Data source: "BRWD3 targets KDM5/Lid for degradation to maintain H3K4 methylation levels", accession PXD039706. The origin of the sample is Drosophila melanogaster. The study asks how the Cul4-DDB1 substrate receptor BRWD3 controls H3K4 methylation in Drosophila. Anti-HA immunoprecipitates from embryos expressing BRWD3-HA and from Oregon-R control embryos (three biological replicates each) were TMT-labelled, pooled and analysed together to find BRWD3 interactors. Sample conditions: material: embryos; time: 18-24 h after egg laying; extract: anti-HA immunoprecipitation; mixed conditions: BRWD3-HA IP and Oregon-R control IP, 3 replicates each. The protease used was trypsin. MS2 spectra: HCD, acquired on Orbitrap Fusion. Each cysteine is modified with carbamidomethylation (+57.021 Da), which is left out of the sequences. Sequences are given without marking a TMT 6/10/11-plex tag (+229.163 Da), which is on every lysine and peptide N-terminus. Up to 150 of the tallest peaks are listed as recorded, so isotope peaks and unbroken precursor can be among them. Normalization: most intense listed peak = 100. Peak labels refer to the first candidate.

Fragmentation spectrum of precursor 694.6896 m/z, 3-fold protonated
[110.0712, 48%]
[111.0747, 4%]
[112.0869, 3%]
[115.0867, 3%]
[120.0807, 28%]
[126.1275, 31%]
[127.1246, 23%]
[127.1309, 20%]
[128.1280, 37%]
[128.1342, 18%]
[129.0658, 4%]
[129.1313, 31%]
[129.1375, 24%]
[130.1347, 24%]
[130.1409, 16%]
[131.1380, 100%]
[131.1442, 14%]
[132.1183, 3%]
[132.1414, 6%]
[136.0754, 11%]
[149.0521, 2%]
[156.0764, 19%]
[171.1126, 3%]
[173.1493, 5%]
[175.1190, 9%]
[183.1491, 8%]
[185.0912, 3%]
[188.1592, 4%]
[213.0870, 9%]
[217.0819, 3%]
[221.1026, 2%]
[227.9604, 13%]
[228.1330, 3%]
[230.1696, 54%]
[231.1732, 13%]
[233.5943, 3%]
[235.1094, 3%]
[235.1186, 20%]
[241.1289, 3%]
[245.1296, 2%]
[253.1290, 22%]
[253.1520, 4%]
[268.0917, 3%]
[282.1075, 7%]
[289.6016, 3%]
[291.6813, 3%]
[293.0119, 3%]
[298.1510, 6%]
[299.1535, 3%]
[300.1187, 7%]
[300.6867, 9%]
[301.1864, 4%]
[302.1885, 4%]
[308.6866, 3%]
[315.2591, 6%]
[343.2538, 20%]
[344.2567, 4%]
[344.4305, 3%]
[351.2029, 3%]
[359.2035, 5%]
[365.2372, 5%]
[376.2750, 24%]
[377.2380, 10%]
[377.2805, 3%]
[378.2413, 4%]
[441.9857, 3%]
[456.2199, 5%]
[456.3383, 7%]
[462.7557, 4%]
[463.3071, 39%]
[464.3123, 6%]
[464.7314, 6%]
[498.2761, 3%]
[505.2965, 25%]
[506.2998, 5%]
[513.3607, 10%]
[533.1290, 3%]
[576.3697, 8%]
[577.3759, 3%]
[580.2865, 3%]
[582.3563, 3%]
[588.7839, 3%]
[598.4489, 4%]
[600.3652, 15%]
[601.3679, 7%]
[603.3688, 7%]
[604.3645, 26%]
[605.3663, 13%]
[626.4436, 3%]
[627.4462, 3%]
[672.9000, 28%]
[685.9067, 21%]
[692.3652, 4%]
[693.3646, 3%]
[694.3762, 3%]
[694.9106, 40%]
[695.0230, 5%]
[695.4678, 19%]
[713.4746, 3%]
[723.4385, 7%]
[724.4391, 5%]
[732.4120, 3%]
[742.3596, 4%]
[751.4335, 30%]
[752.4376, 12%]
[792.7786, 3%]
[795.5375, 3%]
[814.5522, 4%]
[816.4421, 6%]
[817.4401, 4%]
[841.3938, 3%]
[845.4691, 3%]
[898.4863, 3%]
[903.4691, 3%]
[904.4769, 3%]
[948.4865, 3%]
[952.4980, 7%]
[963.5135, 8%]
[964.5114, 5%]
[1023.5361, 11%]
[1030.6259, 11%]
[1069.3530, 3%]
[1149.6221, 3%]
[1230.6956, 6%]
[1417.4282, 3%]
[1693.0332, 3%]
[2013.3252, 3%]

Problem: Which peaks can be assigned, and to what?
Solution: 376.2750 is y_1, 463.3071 is y_2, 600.3652 is y_3, 300.6867 is y_3^2, 816.4421 is y_5, 903.4691 is y_6, 377.2380 is b_1, 505.2965 is b_2, 604.3645 is b_3, 751.4335 is b_4, 963.5135 is b_6, 582.3563 is y_3-H2O, 291.6813 is y_3-H2O^2, 576.3697 is a_3, 723.4385 is a_4, 282.1075 is int. PDS-H2O, 300.1187 is int. PDS, 110.0712 is imm. H, 120.0807 is imm. F, 230.1696 is intact tag, 126.1275 is reporter ion, 127.1246 is reporter ion, 127.1309 is reporter ion, 128.1280 is reporter ion, 128.1342 is reporter ion, 129.1313 is reporter ion, 129.1375 is reporter ion, 130.1347 is reporter ion, 130.1409 is reporter ion, 131.1380 is reporter ion, 131.1442 is reporter ion, 111.0747 is imm. H isotope, 132.1414 is reporter ion isotope, 231.1732 is intact tag isotope, 301.1864 is y_3^2 isotope, 377.2805 is y_1 isotope, 378.2413 is b_1 isotope, 464.3123 is y_2 isotope, 506.2998 is b_2 isotope, 577.3759 is a_3 isotope, 601.3679 is y_3 isotope, 605.3663 is b_3 isotope, 724.4391 is a_4 isotope, 752.4376 is b_4 isotope, 817.4401 is y_5 isotope, 904.4769 is y_6 isotope, 964.5114 is b_6 isotope

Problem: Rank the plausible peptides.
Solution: FQVFPDSESSEHSK
Reliability: 99%
Lower-ranked matches: none close